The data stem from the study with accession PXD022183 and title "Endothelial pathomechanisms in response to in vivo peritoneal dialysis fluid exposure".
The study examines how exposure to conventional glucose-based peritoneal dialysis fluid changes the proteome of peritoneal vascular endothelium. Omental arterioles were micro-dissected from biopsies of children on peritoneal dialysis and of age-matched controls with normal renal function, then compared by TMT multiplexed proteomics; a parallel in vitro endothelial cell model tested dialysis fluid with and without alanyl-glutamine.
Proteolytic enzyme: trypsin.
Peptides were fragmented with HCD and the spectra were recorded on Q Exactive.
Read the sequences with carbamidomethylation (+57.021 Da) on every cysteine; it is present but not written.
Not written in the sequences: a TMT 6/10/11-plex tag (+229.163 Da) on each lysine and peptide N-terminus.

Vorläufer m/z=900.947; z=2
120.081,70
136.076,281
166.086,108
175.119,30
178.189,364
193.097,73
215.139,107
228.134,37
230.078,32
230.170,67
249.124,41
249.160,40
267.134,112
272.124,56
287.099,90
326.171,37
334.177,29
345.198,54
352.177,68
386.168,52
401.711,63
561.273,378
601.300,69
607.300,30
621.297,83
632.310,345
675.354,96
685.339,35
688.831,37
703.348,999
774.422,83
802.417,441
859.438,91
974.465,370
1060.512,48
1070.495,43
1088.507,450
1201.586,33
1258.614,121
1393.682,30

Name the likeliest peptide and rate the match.
DTDAAVGDNIGYITF
Estimated confidence: 0.99

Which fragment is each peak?
120.081 → imm. F
136.076 → imm. Y
166.086 → y1
215.139 → internal-IT
228.134 → internal-NI
230.078 → internal-DN
230.170 → whole tag
249.124 → y2-18
267.134 → y2
272.124 → internal-VGD
287.099 → internal-GDN
334.177 → internal-IGY
345.198 → b1
386.168 → internal-VGDN
561.273 → b3
632.310 → b4
675.354 → a5
685.339 → b5-18
703.348 → b5
774.422 → a6
802.417 → b6
859.438 → b7
974.465 → b8
1060.512 → a9
1070.495 → b9-18
1088.507 → b9
1201.586 → b10
1258.614 → b11

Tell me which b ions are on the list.
b1, b3, b4, b5, b6, b7, b8, b9, b10 and b11.

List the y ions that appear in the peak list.
y1 and y2.

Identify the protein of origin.
Actin-related protein 2/3 complex subunit 2 (ARPC2, O15144), residues 211 to 225.